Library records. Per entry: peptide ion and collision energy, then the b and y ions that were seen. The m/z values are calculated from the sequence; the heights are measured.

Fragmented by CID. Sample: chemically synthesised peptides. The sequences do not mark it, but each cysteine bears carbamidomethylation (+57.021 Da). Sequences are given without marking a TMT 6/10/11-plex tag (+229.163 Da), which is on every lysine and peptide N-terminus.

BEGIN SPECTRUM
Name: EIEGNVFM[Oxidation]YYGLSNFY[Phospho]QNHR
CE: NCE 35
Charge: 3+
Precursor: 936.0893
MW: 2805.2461
312.1779|4 = y2
359.2128|6 = b1
399.1581|2 = y5^2+
426.2208|7 = y3
472.2969|10 = b2
529.7138|6 = y7^2+
554.2794|10 = y4
573.2299|19 = y8^2+
601.3395|15 = b3
629.7719|9 = y9^2+
658.3609|27 = b4
739.8143|25 = y11^2+
772.4039|39 = b5
797.3090|50 = y5
821.3459|19 = y12^2+
871.4723|100 = b6
894.8636|30 = y13^2+
944.3774|15 = y6
968.3978|12 = y14^2+
1017.9321|18 = y15^2+
1018.5406|44 = b7
1058.4204|28 = y7
1074.9535|31 = y16^2+
1103.4642|8 = y17^2+
1145.4524|60 = y8
1165.5760|37 = b8
1167.9856|9 = y18^2+
1258.5365|13 = y9
1315.5580|49 = y10
1316.5745|32 = b19^2+
1328.6394|25 = b9
1478.6212|11 = y11
1491.7028|17 = b10
1548.7242|8 = b11
1641.6846|7 = y12
1661.8082|8 = b12
1748.8403|2 = b13
1788.7200|2 = y13
END SPECTRUM

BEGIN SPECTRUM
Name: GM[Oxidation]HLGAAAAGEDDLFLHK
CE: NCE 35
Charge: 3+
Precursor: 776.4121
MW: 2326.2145
257.1710|6 = y2^2+
313.7130|6 = y3^2+
376.2757|62 = y1
406.7180|12 = b6^2+
442.2365|25 = b7^2+
443.7892|19 = y5^2+
477.7551|19 = b8^2+
501.3027|25 = y6^2+
513.3347|88 = y2
541.7844|6 = b10^2+
558.8162|12 = y7^2+
571.2860|12 = b3
606.3057|19 = b11^2+
623.3375|6 = y8^2+
626.4187|50 = y3
651.8482|12 = y9^2+
663.8191|12 = b12^2+
684.3701|12 = b4
687.3668|12 = y10^2+
721.3326|94 = b13^2+
722.8853|94 = y11^2+
741.3915|88 = b5
758.4039|100 = y12^2+
777.8746|6 = b14^2+
812.4286|6 = b6
822.4332|12 = y14^2+
851.4088|75 = b15^2+
878.9752|6 = y15^2+
883.4658|12 = b7
886.5712|12 = y5
907.9509|44 = b16^2+
954.5029|12 = b8
976.4803|38 = b17^2+
1001.5981|6 = y6
1025.5399|6 = b9
1116.6251|6 = y7
1302.6891|12 = y9
1326.6310|6 = b12
1441.6580|6 = b13
END SPECTRUM

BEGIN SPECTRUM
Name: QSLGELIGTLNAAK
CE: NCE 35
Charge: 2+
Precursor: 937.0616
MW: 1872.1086
358.2288|15 = b1
376.2757|25 = y1
445.2608|18 = b2
447.3128|17 = y2
518.3500|14 = y3
558.3448|18 = b3
615.3663|15 = b4
632.3929|26 = y4
714.9348|3 = y12^2+
744.4089|58 = b5
745.4769|40 = y5
846.5247|16 = y6
857.4930|67 = b6
903.5461|100 = y7
970.5771|57 = b7
1016.6302|37 = y8
1027.5985|14 = b8
1128.6462|12 = b9
1129.7142|37 = y9
1241.7302|8 = b10
1258.7568|7 = y10
1315.7783|30 = y11
1355.7732|9 = b11
1426.8103|13 = b12
1428.8623|11 = y12
1497.8474|18 = b13
1515.8944|22 = y13
END SPECTRUM

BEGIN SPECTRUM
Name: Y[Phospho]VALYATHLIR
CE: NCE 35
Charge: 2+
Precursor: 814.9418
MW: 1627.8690
288.2030|5 = y2
401.2871|11 = y3
473.1999|100 = b1
493.7927|1 = y8^2+
529.3113|2 = y9^2+
538.3460|28 = y4
572.2683|17 = b2
578.8455|2 = y10^2+
614.8019|18 = b8^2+
639.3937|26 = y5
643.3054|34 = b3
671.3439|32 = b9^2+
710.4308|37 = y6
727.8859|14 = b10^2+
756.3895|79 = b4
873.4941|51 = y7
919.4528|36 = b5
986.5782|29 = y8
990.4899|30 = b6
1057.6152|29 = y9
1091.5376|4 = b7
1156.6837|40 = y10
1228.5964|1 = b8
1341.6805|12 = b9
1454.7646|22 = b10
END SPECTRUM

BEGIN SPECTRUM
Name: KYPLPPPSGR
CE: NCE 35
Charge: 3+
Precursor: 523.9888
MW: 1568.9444
175.1190|3 = y1
257.1426|4 = y5^2+
294.2177|9 = b1^2+
305.6690|9 = y6^2+
362.2110|20 = y7^2+
375.7494|31 = b2^2+
410.7374|2 = y8^2+
416.2252|7 = y4
424.2757|8 = b3^2+
480.8178|100 = b4^2+
492.2691|2 = y9^2+
513.2780|13 = y5
529.3442|2 = b5^2+
587.4281|5 = b1
610.3307|48 = y6
669.9129|6 = b8^2+
698.4236|5 = b9^2+
723.4148|3 = y7
750.4915|3 = b2
820.4676|15 = y8
960.6282|8 = b4
983.5309|2 = y9
END SPECTRUM

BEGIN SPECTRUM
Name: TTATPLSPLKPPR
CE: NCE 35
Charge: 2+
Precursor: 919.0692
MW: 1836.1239
331.2179|7 = b1
369.2245|15 = y3
432.2656|14 = b2
468.8132|2 = y6^2+
503.3027|26 = b3
512.3292|1 = y7^2+
568.8713|4 = y8^2+
604.3503|48 = b4
617.3976|8 = y9^2+
667.9215|3 = y10^2+
703.4401|1 = y11^2+
726.4824|6 = y4
734.9606|21 = b10^2+
753.9639|5 = y12^2+
783.4870|1 = b11^2+
814.4872|13 = b6
832.0134|3 = b12^2+
839.5665|4 = y5
901.5192|22 = b7
936.6192|35 = y6
1023.6512|18 = y7
1111.6560|4 = b9
1136.7354|4 = y8
1233.7881|100 = y9
1334.8357|19 = y10
1405.8728|9 = y11
1468.9139|21 = b10
1506.9205|12 = y12
1663.0194|1 = b12
END SPECTRUM

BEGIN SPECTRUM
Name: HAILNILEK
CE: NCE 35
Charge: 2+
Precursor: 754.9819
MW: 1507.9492
366.2469|2 = y4^2+
367.2291|51 = b1
376.2757|62 = y1
389.7423|1 = b5^2+
438.2662|67 = b2
446.2843|1 = b6^2+
505.3183|40 = y2
551.3503|79 = b3
618.4024|66 = y3
664.4344|51 = b4
731.4865|36 = y4
778.4773|44 = b5
845.5294|72 = y5
891.5613|41 = b6
958.6135|100 = y6
1004.6454|26 = b7
1071.6975|71 = y7
1133.6880|41 = b8
1142.7346|81 = y8
END SPECTRUM

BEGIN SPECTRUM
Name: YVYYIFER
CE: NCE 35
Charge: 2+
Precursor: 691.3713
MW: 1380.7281
304.1616|3 = y2
393.2336|50 = b1
451.2299|8 = y3
492.3019|38 = b2
564.3140|9 = y4
655.3653|45 = b3
727.3774|20 = y5
818.4286|91 = b4
890.4407|57 = y6
931.5127|100 = b5
989.5091|67 = y7
1078.5811|36 = b6
1207.6237|52 = b7
END SPECTRUM

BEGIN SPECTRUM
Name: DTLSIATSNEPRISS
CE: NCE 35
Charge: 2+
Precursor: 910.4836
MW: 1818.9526
345.1971|15 = b1
445.2223|3 = y8^2+
446.2448|11 = b2
462.2671|1 = y4
495.7462|2 = y9^2+
531.2647|5 = y10^2+
559.3289|100 = b3
631.3228|1 = y12^2+
646.3609|25 = b4
688.3624|3 = y6
738.3887|2 = y14^2+
757.9042|12 = b12^2+
759.4450|22 = b5
802.4053|6 = y7
814.4463|5 = b13^2+
830.4821|26 = b6
857.9623|19 = b14^2+
889.4374|12 = y8
931.5298|10 = b7
990.4850|18 = y9
1018.5618|4 = b8
1061.5222|33 = y10
1132.6047|10 = b9
1174.6062|13 = y11
1261.6473|89 = b10
1374.7223|8 = y13
1475.7700|17 = y14
END SPECTRUM

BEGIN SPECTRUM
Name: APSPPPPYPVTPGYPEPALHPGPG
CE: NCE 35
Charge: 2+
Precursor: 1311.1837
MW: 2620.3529
464.2252|2 = y5
485.2921|12 = b3
577.3093|1 = y6
582.3448|1 = b4
679.3976|2 = b5
745.3992|15 = y8
874.4418|1 = y9
971.4945|27 = y10
1020.5149|12 = y20^2+
1036.5665|28 = b8
1069.0413|100 = y21^2+
1112.5573|1 = y22^2+
1133.6193|7 = b9
1134.5579|11 = y11
1148.1042|62 = b20^2+
1161.0837|12 = y23^2+
1191.5793|5 = y12
1196.6306|3 = b21^2+
1225.1414|11 = b22^2+
1232.6876|17 = b10
1288.6321|22 = y13
1333.7354|33 = b11
1389.6797|8 = y14
1487.8096|3 = b13
1488.7482|2 = y15
1585.8009|25 = y16
1650.8729|25 = b14
1748.8643|2 = y17
1845.9170|5 = y18
1876.9683|12 = b16
1942.9697|13 = y19
END SPECTRUM

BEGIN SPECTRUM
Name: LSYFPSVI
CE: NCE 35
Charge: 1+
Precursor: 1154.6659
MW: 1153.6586
343.2543|4 = b1
415.2551|2 = y4
430.2863|14 = b2
562.3235|2 = y5
593.3496|45 = b3
740.4180|100 = b4
837.4708|4 = b5
924.5028|23 = b6
1023.5712|49 = b7
END SPECTRUM